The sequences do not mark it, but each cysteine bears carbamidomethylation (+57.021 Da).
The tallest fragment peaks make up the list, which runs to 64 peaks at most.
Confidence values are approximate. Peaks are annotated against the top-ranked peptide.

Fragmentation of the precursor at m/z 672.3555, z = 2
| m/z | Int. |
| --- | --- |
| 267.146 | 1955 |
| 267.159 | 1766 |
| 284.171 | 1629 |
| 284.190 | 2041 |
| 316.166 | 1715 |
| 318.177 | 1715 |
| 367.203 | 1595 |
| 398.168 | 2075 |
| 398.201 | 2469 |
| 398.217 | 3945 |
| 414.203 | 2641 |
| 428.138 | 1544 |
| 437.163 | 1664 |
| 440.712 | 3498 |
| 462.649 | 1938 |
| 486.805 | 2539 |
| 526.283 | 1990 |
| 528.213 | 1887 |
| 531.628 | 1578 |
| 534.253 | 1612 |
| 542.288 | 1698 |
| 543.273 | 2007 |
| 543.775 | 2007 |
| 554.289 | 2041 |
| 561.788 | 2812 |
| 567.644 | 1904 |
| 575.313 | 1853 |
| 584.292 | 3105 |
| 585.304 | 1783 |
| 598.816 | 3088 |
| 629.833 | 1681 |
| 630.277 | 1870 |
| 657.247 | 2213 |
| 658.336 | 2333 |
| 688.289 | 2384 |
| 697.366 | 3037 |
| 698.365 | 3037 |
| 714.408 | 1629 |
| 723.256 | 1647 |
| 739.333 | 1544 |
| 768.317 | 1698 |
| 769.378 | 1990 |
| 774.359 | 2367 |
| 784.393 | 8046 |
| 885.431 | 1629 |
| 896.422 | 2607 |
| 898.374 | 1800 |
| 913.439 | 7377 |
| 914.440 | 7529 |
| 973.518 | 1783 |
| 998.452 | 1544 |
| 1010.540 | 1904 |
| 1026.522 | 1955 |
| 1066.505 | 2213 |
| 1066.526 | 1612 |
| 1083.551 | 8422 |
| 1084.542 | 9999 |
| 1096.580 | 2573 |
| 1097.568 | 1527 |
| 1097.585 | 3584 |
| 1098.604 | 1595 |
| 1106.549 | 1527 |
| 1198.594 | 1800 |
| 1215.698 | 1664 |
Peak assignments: y2 = 284.171, y3 = 398.217, y4 = 584.292, y5 = 697.366, y6 = 784.393, y7 = 913.439, y8 = 1026.522, y9 = 1083.551, y9++ = 542.288, y10++ = 598.816, b3 = 318.177, y2-NH3 = 267.146, y7-NH3 = 896.422, y9-NH3 = 1066.526, y7 13C = 914.440
Candidate: FLGIESLWNHK, 99%
Molecular formula: C64H94N16O16 | Bonds covered: 9 of 10 | Neutral mass: 1342.696 Da | Residues whose order the peaks leave open: H10-K11

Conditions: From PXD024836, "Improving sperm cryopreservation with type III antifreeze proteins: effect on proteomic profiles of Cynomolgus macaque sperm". The proteins underwent trypsin digestion. Acquired on timsTOF Pro.